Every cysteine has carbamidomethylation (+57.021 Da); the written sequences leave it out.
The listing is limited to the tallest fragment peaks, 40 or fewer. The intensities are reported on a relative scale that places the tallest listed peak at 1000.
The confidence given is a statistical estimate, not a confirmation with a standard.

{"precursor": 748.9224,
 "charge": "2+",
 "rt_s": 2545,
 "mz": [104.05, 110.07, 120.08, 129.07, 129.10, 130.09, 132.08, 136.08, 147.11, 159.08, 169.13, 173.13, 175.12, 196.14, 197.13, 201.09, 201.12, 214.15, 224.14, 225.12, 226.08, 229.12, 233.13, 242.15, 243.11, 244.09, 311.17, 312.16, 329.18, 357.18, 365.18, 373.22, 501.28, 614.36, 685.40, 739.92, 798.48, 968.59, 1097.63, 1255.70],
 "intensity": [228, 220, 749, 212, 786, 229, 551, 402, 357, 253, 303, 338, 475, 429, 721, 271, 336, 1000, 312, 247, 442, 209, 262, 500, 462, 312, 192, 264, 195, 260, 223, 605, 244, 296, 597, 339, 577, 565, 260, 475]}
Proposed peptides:
  QLSAEGLLALQPTR (99%)
PTMs: none
Molecular formula: C65H113N19O21
Calculated mass: 1495.8358 Da
Measured neutral mass: 1495.830 Da
Residues the ladder does not order: Q1-L2, G6-L7, P12-T13
Interpreted peaks: 175.12 is y1 | 373.22 is y3 | 501.28 is y4 | 614.36 is y5 | 685.40 is y6 | 798.48 is y7 | 968.59 is y9 | 1097.63 is y10 | 1255.70 is y12 | 242.15 is b2 | 329.18 is b3 | 224.14 is b2-H2O | 225.12 is b2-NH3 | 311.17 is b3-H2O | 312.16 is b3-NH3 | 214.15 is a2 | 739.92 is parent-H2O++ | 159.08 is internal-SA | 173.13 is internal-LS-CO | 201.09 is internal-AE | 201.12 is internal-LS

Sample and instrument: This one is from Aliivibrio salmonicida LFI1238. Sample details: strain: LFI1238; medium: minimal medium with 1% beta-chitin as sole carbon source; time: mid-exponential phase. The enzyme used for digestion was trypsin. Spectra were recorded on Q Exactive using HCD fragmentation.